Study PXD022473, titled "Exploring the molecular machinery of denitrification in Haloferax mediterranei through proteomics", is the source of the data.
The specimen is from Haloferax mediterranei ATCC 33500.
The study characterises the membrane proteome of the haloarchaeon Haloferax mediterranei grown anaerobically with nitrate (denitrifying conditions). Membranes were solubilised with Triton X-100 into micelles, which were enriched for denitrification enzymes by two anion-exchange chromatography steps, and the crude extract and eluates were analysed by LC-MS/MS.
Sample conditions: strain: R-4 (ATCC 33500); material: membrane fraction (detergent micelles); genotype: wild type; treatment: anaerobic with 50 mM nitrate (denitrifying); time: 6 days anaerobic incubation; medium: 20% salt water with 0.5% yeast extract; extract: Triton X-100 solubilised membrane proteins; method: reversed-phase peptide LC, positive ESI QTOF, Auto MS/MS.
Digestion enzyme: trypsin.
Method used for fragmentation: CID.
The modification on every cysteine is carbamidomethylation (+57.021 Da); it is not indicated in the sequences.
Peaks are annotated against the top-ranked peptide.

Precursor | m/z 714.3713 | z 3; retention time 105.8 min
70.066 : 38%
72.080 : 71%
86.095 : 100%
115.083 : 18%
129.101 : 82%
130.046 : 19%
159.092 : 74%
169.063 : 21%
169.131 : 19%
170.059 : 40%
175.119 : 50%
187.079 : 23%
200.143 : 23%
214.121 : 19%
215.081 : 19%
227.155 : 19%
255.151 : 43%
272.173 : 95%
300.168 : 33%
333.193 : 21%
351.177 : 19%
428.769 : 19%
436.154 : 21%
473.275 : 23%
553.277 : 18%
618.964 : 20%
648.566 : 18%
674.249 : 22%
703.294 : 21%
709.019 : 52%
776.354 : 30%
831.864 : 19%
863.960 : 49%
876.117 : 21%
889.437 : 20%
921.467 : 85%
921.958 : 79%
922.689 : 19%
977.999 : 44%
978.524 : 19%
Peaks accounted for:
333.193  y2 +WK
776.354  y6
889.437  y7 +L
863.960  y14^2+
921.467  y15^2+ +D
977.999  y16^2+ +L
300.168  b2 +WL
129.101  y1-H2O
553.277  b5-H2O
272.173  a2
70.066  P immonium
72.080  V immonium
86.095  L/I immonium
159.092  W immonium
Putative peptide: WLDVGRPWELLEANEWK
Probability: 90%
Competing matches: -
Calculated mass: 2140.0742 Da
Cleavages seen: 6 of 16
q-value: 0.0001
Source protein: Bifunctional protein GlmU (rffH1, I3RB24)
Location: 210-226
Protein's organism: Haloferax mediterranei